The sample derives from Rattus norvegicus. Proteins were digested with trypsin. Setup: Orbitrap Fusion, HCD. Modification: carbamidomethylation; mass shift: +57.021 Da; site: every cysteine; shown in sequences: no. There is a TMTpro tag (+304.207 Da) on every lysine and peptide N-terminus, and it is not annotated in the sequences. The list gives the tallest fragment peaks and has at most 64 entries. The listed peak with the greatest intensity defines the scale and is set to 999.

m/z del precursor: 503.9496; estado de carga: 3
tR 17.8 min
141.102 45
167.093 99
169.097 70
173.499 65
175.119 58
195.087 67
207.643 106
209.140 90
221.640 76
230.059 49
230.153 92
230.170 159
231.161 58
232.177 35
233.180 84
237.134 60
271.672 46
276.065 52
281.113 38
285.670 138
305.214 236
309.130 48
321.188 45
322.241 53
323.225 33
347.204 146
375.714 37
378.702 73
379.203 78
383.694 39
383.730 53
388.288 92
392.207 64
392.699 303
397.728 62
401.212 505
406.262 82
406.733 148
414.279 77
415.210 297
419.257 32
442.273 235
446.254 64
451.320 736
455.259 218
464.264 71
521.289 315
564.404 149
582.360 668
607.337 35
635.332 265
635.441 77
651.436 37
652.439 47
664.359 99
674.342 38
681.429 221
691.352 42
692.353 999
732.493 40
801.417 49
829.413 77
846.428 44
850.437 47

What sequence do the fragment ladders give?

The precursor is at m/z 503.9496, its charge is 3+, and its neutral mass is 1508.827 Da.

With water plus a proton (19.018) as the starting point, the y ladder from the C-terminus reads:
y1 451.320: +432.302 = K(+304.21)
y2 582.360: +131.040 = M
y3 681.429: +99.069 = V
From the last y ion to the whole peptide (MH+): 828.41 = residues left unassigned

The b-ion series, read from the N-terminus, with a start of 1.007 (one proton):
b1 406.262: +405.255 = T with the terminal +304.21
b2 521.289: +115.027 = D
b3 635.332: +114.043 = N
b4 692.353: +57.021 = G
b5 829.413: +137.060 = H
From the final b ion to the full peptide (MH+, water subtracted): 662.41 = residues left unassigned

TDNGHVMK is the matched peptide, and its calculated mass is 1508.827 Da.

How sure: 99%
Annotation: {"692.353": "b4", "451.320": "y1", "582.360": "y2", "521.289": "b2", "415.210": "b5^2", "635.332": "b3", "305.214": "whole tag", "681.429": "y3", "167.093": "internal GH-28", "664.359": "a4", "209.140": "internal HV-28", "406.262": "b1", "829.413": "b5", "195.087": "internal GH", "237.134": "internal HV", "801.417": "a5", "309.130": "internal NGH", "674.342": "b4-18", "607.337": "a3"}